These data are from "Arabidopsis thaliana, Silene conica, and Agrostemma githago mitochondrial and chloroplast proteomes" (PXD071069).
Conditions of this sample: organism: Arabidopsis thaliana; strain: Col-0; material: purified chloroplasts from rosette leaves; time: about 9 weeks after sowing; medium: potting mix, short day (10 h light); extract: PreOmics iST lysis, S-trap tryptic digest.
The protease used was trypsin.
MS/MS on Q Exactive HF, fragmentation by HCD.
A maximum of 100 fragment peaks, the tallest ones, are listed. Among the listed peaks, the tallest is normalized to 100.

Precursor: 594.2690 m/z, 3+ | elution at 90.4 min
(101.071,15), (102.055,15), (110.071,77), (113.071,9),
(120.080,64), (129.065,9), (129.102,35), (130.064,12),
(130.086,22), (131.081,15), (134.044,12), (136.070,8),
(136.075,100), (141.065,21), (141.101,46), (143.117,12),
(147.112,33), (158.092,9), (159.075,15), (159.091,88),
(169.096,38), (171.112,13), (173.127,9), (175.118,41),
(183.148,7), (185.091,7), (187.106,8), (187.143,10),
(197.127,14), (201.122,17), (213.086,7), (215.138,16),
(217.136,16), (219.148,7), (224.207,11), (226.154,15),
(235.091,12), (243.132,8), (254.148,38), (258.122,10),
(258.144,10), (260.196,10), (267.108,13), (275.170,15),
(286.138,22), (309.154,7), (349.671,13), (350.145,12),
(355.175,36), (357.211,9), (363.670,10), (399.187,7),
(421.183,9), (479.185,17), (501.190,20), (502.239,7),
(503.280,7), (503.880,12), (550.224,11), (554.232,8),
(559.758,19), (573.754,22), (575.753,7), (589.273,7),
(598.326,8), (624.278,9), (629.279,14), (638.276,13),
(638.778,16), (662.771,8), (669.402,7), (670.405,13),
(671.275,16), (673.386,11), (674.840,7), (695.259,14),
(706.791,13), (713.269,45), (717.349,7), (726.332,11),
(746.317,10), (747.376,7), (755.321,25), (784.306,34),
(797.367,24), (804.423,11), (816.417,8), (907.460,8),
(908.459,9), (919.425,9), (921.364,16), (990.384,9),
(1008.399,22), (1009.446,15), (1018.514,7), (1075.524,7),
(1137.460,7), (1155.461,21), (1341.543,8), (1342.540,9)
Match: GTIPAWFSHAPDHETD, almost certain, 99%
Formula: C80H109N21O26
Precursor mass error: -0.1 ppm
Explained intensity: 43%
Backbone bonds with an ion: 12 of 15
Precursor neutral mass: 1779.785 Da
Order taken from the database: G1-T2, P11-D12, H13-E14
Assigned peaks:
102.055  imm E
110.071  imm H
120.080  imm F
131.081  a2
134.044  y1
141.065  b2-H2O
159.075  b2
159.091  imm W
235.091  y2
254.148  b3-H2O
350.145  internal PDH
355.175  internal PAW
421.183  internal WFS
479.185  internal PDHE
501.190  y4
502.239  internal PAWF
503.880  y13³⁺
589.273  internal PAWFS
671.275  y11²⁺
695.259  y6-H2O
706.791  y12²⁺
713.269  y6
726.332  internal PAWFSH
746.317  y13-H2O²⁺
755.321  y13²⁺
784.306  y7
921.364  y8
990.384  y9-H2O
1008.399  y9
1137.460  y10-H2O
1155.461  y10
1341.543  y11
1342.540  y11 13C